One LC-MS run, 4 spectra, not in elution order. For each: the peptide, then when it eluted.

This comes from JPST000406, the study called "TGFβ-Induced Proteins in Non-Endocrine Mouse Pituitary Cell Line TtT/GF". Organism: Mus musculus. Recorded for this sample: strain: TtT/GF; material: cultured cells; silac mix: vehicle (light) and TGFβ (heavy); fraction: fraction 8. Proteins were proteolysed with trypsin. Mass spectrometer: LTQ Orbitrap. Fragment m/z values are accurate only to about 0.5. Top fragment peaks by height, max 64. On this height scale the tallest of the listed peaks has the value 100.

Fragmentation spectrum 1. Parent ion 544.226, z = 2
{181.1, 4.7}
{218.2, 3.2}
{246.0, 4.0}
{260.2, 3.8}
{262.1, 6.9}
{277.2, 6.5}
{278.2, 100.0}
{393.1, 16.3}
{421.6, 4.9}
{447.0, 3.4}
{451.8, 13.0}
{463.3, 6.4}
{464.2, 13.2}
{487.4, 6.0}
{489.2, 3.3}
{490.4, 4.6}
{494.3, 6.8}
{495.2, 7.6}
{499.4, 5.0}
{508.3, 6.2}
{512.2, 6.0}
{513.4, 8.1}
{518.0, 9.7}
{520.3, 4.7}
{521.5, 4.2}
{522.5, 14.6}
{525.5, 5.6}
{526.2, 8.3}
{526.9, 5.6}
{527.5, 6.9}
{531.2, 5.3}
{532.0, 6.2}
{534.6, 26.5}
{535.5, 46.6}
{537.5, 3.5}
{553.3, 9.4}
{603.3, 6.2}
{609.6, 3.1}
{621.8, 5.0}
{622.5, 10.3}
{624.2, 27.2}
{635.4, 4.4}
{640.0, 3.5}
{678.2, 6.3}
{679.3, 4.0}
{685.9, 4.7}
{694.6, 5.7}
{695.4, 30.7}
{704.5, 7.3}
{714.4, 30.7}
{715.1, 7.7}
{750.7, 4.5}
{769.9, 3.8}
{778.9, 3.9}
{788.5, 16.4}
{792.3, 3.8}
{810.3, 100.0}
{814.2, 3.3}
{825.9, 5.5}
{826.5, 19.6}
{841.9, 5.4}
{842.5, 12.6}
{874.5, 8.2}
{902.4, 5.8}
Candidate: NMM[Oxidation]AAC[Carbamidomethyl]DPR[Label:13C(6)]
Conf.: highly likely
Other candidates: NM[Oxidation]MAAC[Carbamidomethyl]DPR[Label:13C(6)] [less likely]
The fragments leave the site open.
Peak annotations (top candidate):
- y1, 181.1
- y2, 278.2
- y4, 553.3
- y5, 624.2
- y6, 695.4
- y7, 842.5
- b2, 246.0
- b4, 464.2
- b7, 810.3
- b7-18, 792.3
- a2, 218.2
- b3 or y3, 393.1
- p-18^2, 535.5
RT: 24.9 min

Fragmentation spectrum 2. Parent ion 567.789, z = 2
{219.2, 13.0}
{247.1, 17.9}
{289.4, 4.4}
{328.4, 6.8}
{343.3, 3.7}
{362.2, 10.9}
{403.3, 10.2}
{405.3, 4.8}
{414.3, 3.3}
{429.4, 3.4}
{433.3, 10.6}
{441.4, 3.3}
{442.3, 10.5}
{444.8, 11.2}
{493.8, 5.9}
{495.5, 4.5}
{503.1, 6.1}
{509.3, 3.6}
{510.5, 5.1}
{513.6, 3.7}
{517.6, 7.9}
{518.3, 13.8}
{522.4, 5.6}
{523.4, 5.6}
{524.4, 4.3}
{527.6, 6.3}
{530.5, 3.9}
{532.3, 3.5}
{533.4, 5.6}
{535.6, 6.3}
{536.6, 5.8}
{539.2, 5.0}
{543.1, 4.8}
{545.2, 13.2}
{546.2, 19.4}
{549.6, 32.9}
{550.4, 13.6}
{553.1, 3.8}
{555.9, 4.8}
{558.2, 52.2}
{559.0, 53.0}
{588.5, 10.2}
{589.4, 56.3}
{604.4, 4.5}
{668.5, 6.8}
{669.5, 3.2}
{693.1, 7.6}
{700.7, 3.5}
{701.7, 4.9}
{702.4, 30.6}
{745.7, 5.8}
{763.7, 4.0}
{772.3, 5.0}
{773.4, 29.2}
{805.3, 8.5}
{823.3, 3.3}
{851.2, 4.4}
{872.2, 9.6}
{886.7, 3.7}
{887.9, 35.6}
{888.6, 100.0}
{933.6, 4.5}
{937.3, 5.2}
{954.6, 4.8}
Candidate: VFDAIM[Oxidation]NFR[Label:13C(6)]
Conf.: almost certain
Peak annotations:
- y2, 328.4
- y3, 442.3
- y4, 589.4
- y5, 702.4
- y6, 773.4
- y7, 888.6
- y7^2, 444.8
- b2, 247.1
- b3, 362.2
- b4, 433.3
- b5, 546.2
- b8, 954.6
- a2, 219.2
- y8^2 or a5, 518.3
- p-18^2, 559.0
RT: 67.9 min

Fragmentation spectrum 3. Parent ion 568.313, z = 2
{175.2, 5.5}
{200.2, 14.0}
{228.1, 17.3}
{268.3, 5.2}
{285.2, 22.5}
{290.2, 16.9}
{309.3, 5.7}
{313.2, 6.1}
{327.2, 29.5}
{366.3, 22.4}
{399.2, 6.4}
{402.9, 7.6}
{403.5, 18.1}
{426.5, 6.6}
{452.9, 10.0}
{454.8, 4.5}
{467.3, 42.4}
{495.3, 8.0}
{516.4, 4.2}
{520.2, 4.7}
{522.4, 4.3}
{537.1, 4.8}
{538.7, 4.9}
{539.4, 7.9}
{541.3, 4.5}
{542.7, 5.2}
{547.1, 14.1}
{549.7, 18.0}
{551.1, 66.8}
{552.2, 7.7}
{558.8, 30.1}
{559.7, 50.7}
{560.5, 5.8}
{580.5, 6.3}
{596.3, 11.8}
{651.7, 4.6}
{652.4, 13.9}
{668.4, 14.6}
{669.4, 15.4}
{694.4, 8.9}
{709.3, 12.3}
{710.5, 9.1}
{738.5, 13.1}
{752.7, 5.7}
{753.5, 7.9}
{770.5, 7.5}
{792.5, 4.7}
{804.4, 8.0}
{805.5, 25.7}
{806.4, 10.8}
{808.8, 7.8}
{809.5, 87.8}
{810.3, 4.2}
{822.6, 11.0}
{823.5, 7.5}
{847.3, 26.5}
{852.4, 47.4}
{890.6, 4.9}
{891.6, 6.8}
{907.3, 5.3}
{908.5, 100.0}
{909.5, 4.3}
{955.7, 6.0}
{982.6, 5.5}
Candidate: NLVDNITGQR[Label:13C(6)]
Conf.: almost certain
Peak annotations:
- y3, 366.3
- y4, 467.3
- y5, 580.5
- y6, 694.4
- y7, 809.5
- y8, 908.5
- y8^2, 454.8
- b2, 228.1
- b3, 327.2
- b6, 669.4
- b7, 770.5
- b9, 955.7
- y7-17, 792.5
- y8-18, 890.6
- b5-17, 539.4
- b6-17, 652.4
- b7-17, 753.5
- a2, 200.2
- p-18^2, 559.7
- y7 M+1, 810.3
- y8 M+1, 909.5
RT: 43.2 min

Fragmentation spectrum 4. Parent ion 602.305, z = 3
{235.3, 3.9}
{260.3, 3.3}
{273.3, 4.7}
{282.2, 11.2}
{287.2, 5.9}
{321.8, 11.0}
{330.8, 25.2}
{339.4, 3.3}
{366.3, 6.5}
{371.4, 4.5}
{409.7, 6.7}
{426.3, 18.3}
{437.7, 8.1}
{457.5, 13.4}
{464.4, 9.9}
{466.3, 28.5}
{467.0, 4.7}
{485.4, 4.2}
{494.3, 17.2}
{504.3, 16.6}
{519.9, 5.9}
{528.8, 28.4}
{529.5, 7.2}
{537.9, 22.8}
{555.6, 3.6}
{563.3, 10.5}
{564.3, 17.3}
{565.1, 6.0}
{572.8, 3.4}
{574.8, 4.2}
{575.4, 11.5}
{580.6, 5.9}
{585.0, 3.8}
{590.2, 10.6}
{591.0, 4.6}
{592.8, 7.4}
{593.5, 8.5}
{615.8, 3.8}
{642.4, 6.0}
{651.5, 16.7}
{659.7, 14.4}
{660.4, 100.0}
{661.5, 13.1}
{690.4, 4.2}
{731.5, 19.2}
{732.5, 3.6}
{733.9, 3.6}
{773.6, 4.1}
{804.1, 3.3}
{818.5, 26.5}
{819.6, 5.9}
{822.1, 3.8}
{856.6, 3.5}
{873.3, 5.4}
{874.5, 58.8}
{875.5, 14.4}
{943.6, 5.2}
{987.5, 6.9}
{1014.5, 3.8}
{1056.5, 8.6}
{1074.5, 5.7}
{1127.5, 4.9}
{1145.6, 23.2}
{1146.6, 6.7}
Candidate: R[Label:13C(6)]PEDAPSDLSAPHSSAR[Label:13C(6)]
Conf.: almost certain
Peak annotations:
- y3, 339.4
- y4, 426.3
- y5, 563.3
- y5^2, 282.2
- y6, 660.4
- y6^2, 330.8
- y7, 731.5
- y7^2, 366.3
- y8, 818.5
- y8^2, 409.7
- y9^2, 466.3
- y12^2, 615.8
- y13^2, 651.5
- y15^2, 773.6
- y16^2, 822.1
- b2, 260.3
- b4, 504.3
- b5, 575.4
- b8, 874.5
- b8^2, 437.7
- b9, 987.5
- b9^2, 494.3
- b10, 1074.5
- b10^2, 537.9
- b11, 1145.6
- b13^2, 690.4
- b14^2, 733.9
- y2-17, 235.3
- y9-18^2, 457.5
- b10-18, 1056.5
- b10-18^2, 528.8
- b11-18^2, 564.3
- y6 M+1, 661.5
- y7 M+1, 732.5
- y8 M+1, 819.6
- b8 M+1, 875.5
- b11 M+1, 1146.6
RT: 23.7 min